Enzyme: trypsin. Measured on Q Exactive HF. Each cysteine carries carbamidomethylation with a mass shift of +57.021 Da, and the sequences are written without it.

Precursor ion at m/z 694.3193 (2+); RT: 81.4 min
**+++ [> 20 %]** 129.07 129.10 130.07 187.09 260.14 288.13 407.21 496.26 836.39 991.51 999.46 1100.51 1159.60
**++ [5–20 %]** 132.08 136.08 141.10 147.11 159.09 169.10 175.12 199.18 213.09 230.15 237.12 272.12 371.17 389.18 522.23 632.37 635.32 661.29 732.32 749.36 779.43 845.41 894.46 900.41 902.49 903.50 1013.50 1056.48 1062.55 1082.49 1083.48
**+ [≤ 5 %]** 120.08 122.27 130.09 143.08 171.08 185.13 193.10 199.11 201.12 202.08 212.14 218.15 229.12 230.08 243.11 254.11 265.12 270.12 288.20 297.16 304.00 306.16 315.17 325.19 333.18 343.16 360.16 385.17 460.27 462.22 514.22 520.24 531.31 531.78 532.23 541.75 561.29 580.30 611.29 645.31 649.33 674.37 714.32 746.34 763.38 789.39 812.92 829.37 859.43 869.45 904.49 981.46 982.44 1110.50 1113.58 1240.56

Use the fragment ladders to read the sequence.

The precursor appears at m/z 694.3193 with charge 2+; its neutral mass is 1386.624 Da.

y ladder, read from the C-terminal end, beginning with water plus a proton (19.018):
y1 175.12: +156.10 = R
y2 306.16: +131.04 = M
y3 407.21: +101.05 = T
y4 522.23: +115.02 = D
y5 635.32: +113.09 = L/I
y6 749.36: +114.04 = N
y7 836.39: +87.03 = S
y8 999.46: +163.07 = Y
y9 1100.51: +101.05 = T
Interval from the last y ion to the full peptide (MH+): 287.12 = perhaps T + W (order unknown)

The b-ion series, read from the N-terminus, with a start of 1.007 (one proton):
b2 288.13: +287.12 = perhaps M + R, or T + W (order unknown)
b3 389.18: +101.05 = T

That gives (287.12 Da)TYSNLDTMR; these steps do not settle the rest. Mass does not tell L from I, so L stands for either.

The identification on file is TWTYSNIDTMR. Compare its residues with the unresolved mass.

The gap of 287.12 is TW, calculated 287.127.
Its calculated mass is 1386.624 Da, and the precursor gives 1386.624.

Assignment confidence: very strong, 99%
Annotated peaks: Imm-Y = 136.08, Imm-W = 159.09, y1 = 175.12, int(ID-28) = 201.12, int(SN) = 202.08, int(ID) = 229.12, int(TY-28) = 237.12, a2 = 260.14, int(TY) = 265.12, b2-18 = 270.12, b2 = 288.13, int(SNI-18) = 297.16, y2 = 306.16, int(SNI) = 315.17, int(NID) = 343.16, b3-18 = 371.17, b3 = 389.18, y3 = 407.21, y4 = 522.23, y9-18(2+) = 541.75, y5 = 635.32, y6 = 749.36, y7 = 836.39, y8 = 999.46, y9-17 = 1083.48, y9 = 1100.51